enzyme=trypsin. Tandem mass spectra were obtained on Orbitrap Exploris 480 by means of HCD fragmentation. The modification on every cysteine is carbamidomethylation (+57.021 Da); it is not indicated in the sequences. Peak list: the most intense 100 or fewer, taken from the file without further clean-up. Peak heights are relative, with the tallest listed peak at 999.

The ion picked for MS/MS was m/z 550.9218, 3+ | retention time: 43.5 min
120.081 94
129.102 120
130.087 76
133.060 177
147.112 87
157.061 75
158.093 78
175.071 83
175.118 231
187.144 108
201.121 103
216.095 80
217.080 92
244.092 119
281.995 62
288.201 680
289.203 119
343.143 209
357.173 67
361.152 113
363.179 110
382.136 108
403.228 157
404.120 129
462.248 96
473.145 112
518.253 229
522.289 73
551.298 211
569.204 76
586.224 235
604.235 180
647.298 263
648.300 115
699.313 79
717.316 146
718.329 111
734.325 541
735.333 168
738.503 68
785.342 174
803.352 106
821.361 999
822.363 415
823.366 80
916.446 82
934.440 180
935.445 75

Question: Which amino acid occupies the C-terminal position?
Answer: R (arginine).

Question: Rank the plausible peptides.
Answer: DQCSLLLSSEDDLR [probable, 90%]

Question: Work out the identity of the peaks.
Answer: 157.061 is SS-H2O internal | 158.093 is y_1-NH3 | 175.071 is SS internal | 175.118 is y_1 | 201.121 is SL internal | 216.095 is a_2 | 217.080 is SE internal | 244.092 is b_2 | 288.201 is y_2 | 289.203 is y_2 isotope | 343.143 is CSL-H2O internal | 361.152 is CSL internal | 403.228 is y_3 | 404.120 is b_3 | 473.145 is b_4-H2O | 518.253 is y_4 | 586.224 is b_5-H2O | 604.235 is b_5 | 647.298 is y_5 | 648.300 is y_5 isotope | 699.313 is b_6-H2O | 717.316 is b_6 | 734.325 is y_6 | 735.333 is y_6 isotope | 803.352 is y_7-H2O | 821.361 is y_7 | 822.363 is y_7 isotope | 823.366 is y_7 2nd isotope | 934.440 is y_8 | 935.445 is y_8 isotope

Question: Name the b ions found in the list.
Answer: b2, b3, b5 and b6.

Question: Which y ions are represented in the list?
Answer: y1, y2, y3, y4, y5, y6, y7 and y8.